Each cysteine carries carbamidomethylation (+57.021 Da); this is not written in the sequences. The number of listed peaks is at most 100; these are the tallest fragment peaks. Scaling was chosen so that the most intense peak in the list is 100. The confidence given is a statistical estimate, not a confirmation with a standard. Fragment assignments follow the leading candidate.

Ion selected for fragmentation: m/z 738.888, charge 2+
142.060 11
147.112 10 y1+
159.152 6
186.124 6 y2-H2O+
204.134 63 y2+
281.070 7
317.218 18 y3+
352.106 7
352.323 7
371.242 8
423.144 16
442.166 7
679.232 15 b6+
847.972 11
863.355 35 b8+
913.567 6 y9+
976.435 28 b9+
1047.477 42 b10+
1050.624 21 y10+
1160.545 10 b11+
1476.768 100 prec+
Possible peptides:
* (pyro)-QEDAHDALLAILGK: 0.99
Modified residues: cyclisation to pyroglutamate on the N-terminus; Molecular formula: C65H105N17O22; Intensity explained: 82%; Bond coverage: 9 of 13; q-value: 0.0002; From protein: Ubiquitin carboxyl-terminal hydrolase 36 (CELE_T22F3.2, H2L010); Protein positions: 164-177; Protein's organism: Caenorhabditis elegans; Observed mass: 1475.761 Da; Stretches of unproven order: Q1-A4, A7-L8

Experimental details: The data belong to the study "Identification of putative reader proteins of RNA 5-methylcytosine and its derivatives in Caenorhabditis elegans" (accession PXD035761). The biological material was derived from Caenorhabditis elegans. Experimental condition: material: whole worm lysate, RNA bait pulldown; time: gravid adult; medium: NGM plates with E. coli HB101. Proteolytic enzyme: trypsin. The data come from Q Exactive. Note that fragments of known charge are reported as if singly charged.